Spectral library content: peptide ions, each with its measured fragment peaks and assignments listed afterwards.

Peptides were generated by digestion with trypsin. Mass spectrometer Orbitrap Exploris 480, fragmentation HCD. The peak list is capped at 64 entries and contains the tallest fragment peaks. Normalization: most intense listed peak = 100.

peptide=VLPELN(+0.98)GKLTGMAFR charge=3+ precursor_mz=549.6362
101.071	4	?
102.055	7	Imm-E
110.071	5	?
120.081	33	Imm-F
129.103	23	?
136.076	3	?
147.113	3	?
159.092	3	?
175.119	10	y1
185.130	3	?
185.165	96	a2
186.124	4	GK internal
199.108	29	PE-CO internal
199.181	4	?
213.160	25	b2
215.139	6	LT internal
227.103	61	PE internal
228.135	3	?
235.108	5	?
263.103	7	?
283.142	3	?
300.157	3	?
301.151	3	N(+0.98)GK internal
334.139	3	?
340.188	16	LPE internal
368.206	5	?
377.212	6	?
393.224	6	y3
414.237	8	LN(+0.98)GK internal
455.214	16	PELN(+0.98) internal
462.260	4	y8++
472.915	10	?
478.919	85	y13+++
490.772	15	y9++
499.766	3	?
512.241	3	?
524.268	4	y4
539.277	4	y10-H2O++
544.793	3	?
581.287	25	y5
595.822	8	y11-H2O++
601.340	5	?
604.828	60	y11++
640.335	8	PELN(+0.98)GK internal
657.885	3	?
660.343	12	y12-H2O++
669.350	26	y12++
682.335	38	y6
693.405	6	?
693.922	3	?
699.871	3	?
708.871	11	y13-H2O++
709.368	11	y13-NH3++
717.875	100	y13++
750.909	5	?
751.421	3	?
795.420	22	y7
923.511	6	y8
975.505	6	?
980.537	23	y9
1088.583	5	?
1095.565	29	y10
1097.549	4	?
1208.648	13	y11
Reliability: 0.99